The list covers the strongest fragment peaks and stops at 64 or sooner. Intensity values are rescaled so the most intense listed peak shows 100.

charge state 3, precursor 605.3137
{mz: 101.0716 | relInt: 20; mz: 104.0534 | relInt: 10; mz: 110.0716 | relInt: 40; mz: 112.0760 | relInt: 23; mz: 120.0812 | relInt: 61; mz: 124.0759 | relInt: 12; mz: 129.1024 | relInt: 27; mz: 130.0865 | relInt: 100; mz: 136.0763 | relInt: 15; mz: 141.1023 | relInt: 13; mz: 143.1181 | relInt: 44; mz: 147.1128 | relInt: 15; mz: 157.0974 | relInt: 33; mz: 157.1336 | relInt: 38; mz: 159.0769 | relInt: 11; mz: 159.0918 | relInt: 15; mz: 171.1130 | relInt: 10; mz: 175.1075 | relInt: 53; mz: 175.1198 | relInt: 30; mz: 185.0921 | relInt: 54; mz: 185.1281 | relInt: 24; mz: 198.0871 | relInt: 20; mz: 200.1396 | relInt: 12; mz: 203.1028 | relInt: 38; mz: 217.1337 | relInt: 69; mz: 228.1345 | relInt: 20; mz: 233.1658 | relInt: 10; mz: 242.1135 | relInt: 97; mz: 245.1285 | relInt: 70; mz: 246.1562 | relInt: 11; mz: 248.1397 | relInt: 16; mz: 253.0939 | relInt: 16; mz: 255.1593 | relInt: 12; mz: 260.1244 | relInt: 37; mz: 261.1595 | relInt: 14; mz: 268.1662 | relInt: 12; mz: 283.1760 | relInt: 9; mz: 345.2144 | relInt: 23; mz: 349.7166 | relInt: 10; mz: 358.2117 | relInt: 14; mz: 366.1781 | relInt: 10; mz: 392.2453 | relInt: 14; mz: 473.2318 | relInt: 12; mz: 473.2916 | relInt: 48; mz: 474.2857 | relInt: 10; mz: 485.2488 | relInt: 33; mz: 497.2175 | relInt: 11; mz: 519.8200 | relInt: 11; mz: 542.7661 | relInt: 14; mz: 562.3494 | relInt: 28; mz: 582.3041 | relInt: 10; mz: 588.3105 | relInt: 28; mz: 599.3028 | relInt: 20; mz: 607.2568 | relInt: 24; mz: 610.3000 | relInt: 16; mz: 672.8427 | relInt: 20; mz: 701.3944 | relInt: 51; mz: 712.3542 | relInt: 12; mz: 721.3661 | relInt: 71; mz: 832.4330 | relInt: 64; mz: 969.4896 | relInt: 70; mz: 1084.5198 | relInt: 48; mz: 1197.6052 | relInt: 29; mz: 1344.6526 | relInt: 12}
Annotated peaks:
101.0716: imm(Q)
104.0534: imm(M)
110.0716: imm(H)
120.0812: imm(F)
143.1181: int GL-CO
159.0769: int TG
171.1130: int GL
175.1075: a2+
175.1198: y1+
185.0921: b2-H2O+
200.1396: int QV-CO
203.1028: b2+
217.1337: int PF-CO
228.1345: int QV
233.1658: int FL-CO
242.1135: b3-H2O+
245.1285: int PF
246.1562: y2+
253.0939: int DH
260.1244: b3+
261.1595: int FL
268.1662: int GLP
358.2117: int LPF
366.1781: int LDH
485.2488: y8++
497.2175: int LDHM
542.7661: y9++
588.3105: y5+
599.3028: y10++
610.3000: int PFLDH
672.8427: y11++
701.3944: y6+
712.3542: y12-H2O++
721.3661: y12++
832.4330: y7+
969.4896: y8+
1084.5198: y9+
1197.6052: y10+
Rank 1: TTGLPFLDHMLDQVAR (prob. 99%)
Theoretical neutral mass: 1812.9193 Da
Mass error: +0.0 ppm
Matched intensity: 69%
Protein: Imidazoleglycerol-phosphate dehydratase (hisB, A0A177NF64)
Position in protein: 32-47
Neutral mass: 1812.919 Da

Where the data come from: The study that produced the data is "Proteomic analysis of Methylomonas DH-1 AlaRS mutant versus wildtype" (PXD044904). The sample originates from Methylomonas sp. The protease here was trypsin. Acquisition details: instrument Q Exactive Plus, fragmentation HCD.